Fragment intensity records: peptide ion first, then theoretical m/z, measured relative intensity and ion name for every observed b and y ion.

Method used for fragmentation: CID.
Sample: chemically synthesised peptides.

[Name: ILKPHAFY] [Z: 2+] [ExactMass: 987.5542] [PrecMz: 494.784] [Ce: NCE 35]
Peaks
182.081, 13% <y1>
226.665, 2% <b4++>
227.175, 31% <b2>
269.126, 3% <y4++>
295.195, 15% <b5++>
329.150, 25% <y2>
330.713, 8% <b6++>
355.270, 4% <b3>
381.700, 15% <y6++>
400.187, 4% <y3>
404.247, 69% <b7++>
438.242, 20% <y7++>
452.323, 2% <b4>
537.246, 5% <y4>
589.382, 14% <b5>
634.298, 56% <y5>
660.419, 26% <b6>
762.393, 100% <y6>
807.488, 13% <b7>
875.477, 17% <y7>
$$$$

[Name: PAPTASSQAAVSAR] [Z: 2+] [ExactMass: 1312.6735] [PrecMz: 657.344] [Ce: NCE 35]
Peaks
333.188, 5% <y3>
432.257, 3% <y4>
438.235, 2% <b5>
503.294, 3% <y5>
525.267, 1% <b6>
573.299, 100% <y12++>
608.818, 4% <y13++>
702.389, 3% <y7>
789.421, 5% <y8>
876.453, 9% <y9>
882.432, 1% <b10>
947.490, 7% <y10>
981.500, 3% <b11>
1048.538, 2% <y11>
1145.591, 6% <y12>
$$$$

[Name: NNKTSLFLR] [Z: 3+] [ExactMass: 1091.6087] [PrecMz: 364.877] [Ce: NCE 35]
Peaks
175.119, 12% <y1>
218.139, 35% <y3++>
229.093, 5% <b2>
229.622, 2% <b4++>
273.138, 3% <b5++>
274.681, 14% <y4++>
288.203, 36% <y2>
318.197, 3% <y5++>
329.680, 26% <b6++>
357.188, 1% <b3>
403.214, 8% <b7++>
432.769, 21% <y7++>
435.271, 100% <y3>
458.236, 2% <b4>
459.756, 2% <b8++>
489.790, 28% <y8++>
545.268, 11% <b5>
548.355, 8% <y4>
635.388, 3% <y5>
658.352, 9% <b6>
$$$$

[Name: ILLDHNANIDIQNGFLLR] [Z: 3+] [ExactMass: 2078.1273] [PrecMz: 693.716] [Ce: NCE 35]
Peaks
227.175, 4% <b2>
288.203, 17% <y2>
340.259, 1% <b3>
360.214, 2% <y6++>
401.287, 29% <y3>
424.243, 19% <y7++>
446.238, 17% <b8++>
455.286, 2% <b4>
480.785, 20% <y8++>
502.780, 28% <b9++>
538.298, 8% <y9++>
548.355, 22% <y4>
560.293, 82% <b10++>
592.345, 2% <b5>
594.840, 10% <y10++>
605.377, 64% <y5>
616.835, 82% <b11++>
651.862, 4% <y11++>
680.865, 69% <b12++>
706.388, 2% <b6>
719.420, 100% <y6>
737.886, 53% <b13++>
766.397, 26% <b14++>
777.425, 7% <b7>
812.931, 4% <y14++>
839.931, 27% <b15++>
847.478, 98% <y7>
870.445, 3% <y15++>
891.468, 30% <b8>
896.473, 33% <b16++>
926.987, 30% <y16++>
953.015, 45% <b17++>
960.562, 18% <y8>
983.529, 2% <y17++>
1004.552, 30% <b9>
1075.589, 30% <y9>
1119.579, 54% <b10>
1188.674, 2% <y10>
1232.663, 20% <b11>
1360.722, 2% <b12>
$$$$

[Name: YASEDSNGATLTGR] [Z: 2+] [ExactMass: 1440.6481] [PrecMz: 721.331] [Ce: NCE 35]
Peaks
232.140, 20% <y2>
235.108, 11% <b2>
322.140, 9% <b3>
333.188, 58% <y3>
446.272, 55% <y4>
451.182, 8% <b4>
496.244, 3% <y10++>
547.320, 100% <y5>
560.765, 2% <y11++>
566.209, 26% <b5>
604.281, 80% <y12++>
618.357, 31% <y6>
639.800, 8% <y13++>
653.241, 9% <b6>
675.378, 78% <y7>
767.284, 11% <b7>
789.421, 52% <y8>
824.306, 5% <b8>
876.453, 80% <y9>
895.343, 18% <b9>
991.480, 89% <y10>
996.391, 12% <b10>
1109.475, 18% <b11>
1120.523, 28% <y11>
1207.555, 65% <y12>
1210.522, 12% <b12>
1267.544, 2% <b13>
1278.592, 3% <y13>
$$$$

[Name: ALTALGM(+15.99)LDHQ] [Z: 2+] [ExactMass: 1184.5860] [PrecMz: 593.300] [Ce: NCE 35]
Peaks
185.128, 2% <b2>
284.135, 10% <y2>
286.176, 7% <b3>
330.145, 2% <y5++>
357.213, 11% <b4>
358.655, 4% <y6++>
399.162, 15% <y3>
415.197, 12% <y7++>
450.716, 4% <y8++>
470.297, 35% <b5>
501.240, 42% <y9++>
512.246, 14% <y4>
520.266, 7% <b10++>
527.319, 100% <b6>
557.782, 16% <y10++>
659.282, 12% <y5>
674.354, 7% <b7>
716.303, 84% <y6>
787.438, 10% <b8>
829.387, 25% <y7>
900.424, 12% <y8>
902.465, 15% <b9>
1001.472, 12% <y9>
1039.524, 7% <b10>
$$$$

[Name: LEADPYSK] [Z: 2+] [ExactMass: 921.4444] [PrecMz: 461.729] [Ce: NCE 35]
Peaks
243.134, 46% <b2>
314.171, 4% <b3>
405.187, 3% <y7++>
429.198, 13% <b4>
494.261, 23% <y4>
609.288, 9% <y5>
680.325, 100% <y6>
809.368, 8% <y7>
$$$$

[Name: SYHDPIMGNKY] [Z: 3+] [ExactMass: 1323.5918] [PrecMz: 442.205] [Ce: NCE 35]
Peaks
182.081, 2% <y1>
300.624, 2% <b5++>
306.644, 52% <y5++>
357.166, 48% <b6++>
411.713, 9% <y7++>
422.687, 26% <b7++>
424.219, 7% <y3>
481.241, 65% <y4>
503.188, 7% <b4>
572.266, 7% <b10++>
600.241, 6% <b5>
612.281, 100% <y5>
713.325, 30% <b6>
$$$$